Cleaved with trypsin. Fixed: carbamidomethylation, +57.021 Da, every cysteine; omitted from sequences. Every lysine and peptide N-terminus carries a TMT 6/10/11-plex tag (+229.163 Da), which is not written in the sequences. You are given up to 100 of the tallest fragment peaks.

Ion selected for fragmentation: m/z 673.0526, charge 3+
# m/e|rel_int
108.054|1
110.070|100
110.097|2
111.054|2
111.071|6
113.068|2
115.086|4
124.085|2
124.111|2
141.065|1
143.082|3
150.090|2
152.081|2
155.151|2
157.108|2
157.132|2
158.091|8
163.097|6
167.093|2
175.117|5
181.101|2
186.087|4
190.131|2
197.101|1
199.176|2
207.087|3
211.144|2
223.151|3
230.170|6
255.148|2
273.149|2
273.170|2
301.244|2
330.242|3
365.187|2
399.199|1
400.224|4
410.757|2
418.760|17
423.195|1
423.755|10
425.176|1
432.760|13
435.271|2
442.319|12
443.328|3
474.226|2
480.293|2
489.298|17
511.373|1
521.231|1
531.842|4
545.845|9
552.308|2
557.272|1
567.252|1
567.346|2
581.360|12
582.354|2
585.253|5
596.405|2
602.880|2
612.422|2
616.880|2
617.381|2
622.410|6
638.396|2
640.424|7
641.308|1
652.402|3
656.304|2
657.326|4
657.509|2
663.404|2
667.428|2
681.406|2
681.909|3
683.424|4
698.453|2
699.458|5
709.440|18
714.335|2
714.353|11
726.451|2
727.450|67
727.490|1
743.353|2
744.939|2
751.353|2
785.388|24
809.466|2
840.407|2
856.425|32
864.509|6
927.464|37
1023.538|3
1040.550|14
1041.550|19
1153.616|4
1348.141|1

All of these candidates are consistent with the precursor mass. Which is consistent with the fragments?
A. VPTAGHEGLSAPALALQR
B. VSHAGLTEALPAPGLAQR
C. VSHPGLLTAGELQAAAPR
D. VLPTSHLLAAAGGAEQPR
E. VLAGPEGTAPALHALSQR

VLPTSHLLAAAGGAEQPR, labeled D. Number of matched b and y ions: 1 for A, 2 for B, 1 for C, 21 for D and 3 for E.

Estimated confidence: firm
Ion assignments: [(175.117, "y1 +R"), (400.224, "y3 +QP"), (657.326, "y6 +GAE"), (714.353, "y7 +G"), (785.388, "y8 +A"), (856.425, "y9 +A"), (927.464, "y10 +A"), (1040.550, "y11 +L"), (1153.616, "y12 +L"), (442.319, "b2 +VL"), (640.424, "b4 +PT"), (727.450, "b5 +S"), (864.509, "b6 +H"), (432.760, "b6 2+"), (489.298, "b7 2+ +L"), (545.845, "b8 2+ +L"), (581.360, "b9 2+ +A"), (616.880, "b10 2+ +A"), (652.402, "b11 2+ +A"), (744.939, "b14 2+ +GGA"), (809.466, "b15 2+ +E"), (157.108, "y1-H2O"), (158.091, "y1-NH3"), (255.148, "y2-NH3"), (1023.538, "y11-NH3"), (622.410, "b4-H2O"), (709.440, "b5-H2O"), (423.755, "b6-H2O 2+"), (480.293, "b7-H2O 2+"), (301.244, "a1"), (511.373, "a3"), (612.422, "a4"), (699.458, "a5"), (115.086, "internal AA-CO"), (143.082, "internal AA"), (186.087, "internal AGG"), (211.144, "internal LP"), (423.195, "internal PTSH"), (435.271, "internal HLLA"), (110.070, "imm. H"), (230.170, "cleaved tag"), (617.381, "b10 2+ M+1")]